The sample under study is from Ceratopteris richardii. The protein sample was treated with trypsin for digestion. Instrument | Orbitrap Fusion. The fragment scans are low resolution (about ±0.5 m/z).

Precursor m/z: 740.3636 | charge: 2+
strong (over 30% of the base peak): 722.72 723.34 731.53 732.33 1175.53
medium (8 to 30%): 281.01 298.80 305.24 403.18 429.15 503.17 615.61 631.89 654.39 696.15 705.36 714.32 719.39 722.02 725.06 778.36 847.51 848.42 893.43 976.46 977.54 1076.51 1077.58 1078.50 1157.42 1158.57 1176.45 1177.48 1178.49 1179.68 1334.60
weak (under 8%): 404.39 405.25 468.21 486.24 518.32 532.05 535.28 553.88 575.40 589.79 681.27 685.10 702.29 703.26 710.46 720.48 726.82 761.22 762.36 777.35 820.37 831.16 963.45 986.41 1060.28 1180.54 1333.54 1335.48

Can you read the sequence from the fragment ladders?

Given a precursor m/z of 740.3636 and a charge of 2+, the neutral mass equals 1478.713 Da.

y-ion series, C-terminus onward, starting at 19.018 (water plus a proton):
y(n) 305.24: +286.22 = a gap, left open
y(n) 719.39: +414.15 = a gap, left open
y(n) 847.51: +128.12 = K/Q
y(n) 976.46: +128.95 = E
y(n) 1077.58: +101.12 = T
y(n) 1178.49: +100.91 = T
Between the last y ion and the whole peptide (MH+): 301.23 = possibly D + W (order not shown)

The b series goes from the N-terminus, and its starting value is a proton (1.007):
b(n) 403.18: +402.17 = a gap, left open
b(n) 761.22: +358.04 = a gap, left open
b(n) 848.42: +87.20 = S
b(n) 963.45: +115.03 = D
b(n) 1076.51: +113.06 = L/I
b(n) 1175.53: +99.02 = V
b(n) 1333.54: +158.01 = possibly A + S, or G + T (order not shown)
(MH+ - H2O) less the final b ion: 128.17 = K/Q

Reading, N- to C-terminus: <gap 301.23>TTE(K/Q)SDLV<gap 158.01>(K/Q) (unresolved stretches are given as masses). I and L are not distinguished.

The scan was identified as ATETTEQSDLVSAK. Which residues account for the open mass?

The gap of 301.23 is ATE, calculated 301.127.
The gap of 158.01 is SA, calculated 158.069.
Calculated mass 1478.710 Da; observed 1478.713 Da.

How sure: 0.99
Peak annotations: 305.24 -> y3, 719.39 -> y7, 847.51 -> y8, 976.46 -> y9, 1077.58 -> y10, 1178.49 -> y11, 589.79 -> y11++, 654.39 -> y12++, 403.18 -> b4, 761.22 -> b7, 848.42 -> b8, 963.45 -> b9, 1076.51 -> b10, 1175.53 -> b11, 1333.54 -> b13, 702.29 -> y7-NH3, 486.24 -> b5-H2O, 1158.57 -> b11-NH3, 820.37 -> a8, 731.53 -> precursor-H2O++, 720.48 -> y7 M+1, 977.54 -> y9 M+1, 1078.50 -> y10 M+1, 1176.45 -> b11 M+1, 1179.68 -> y11 M+1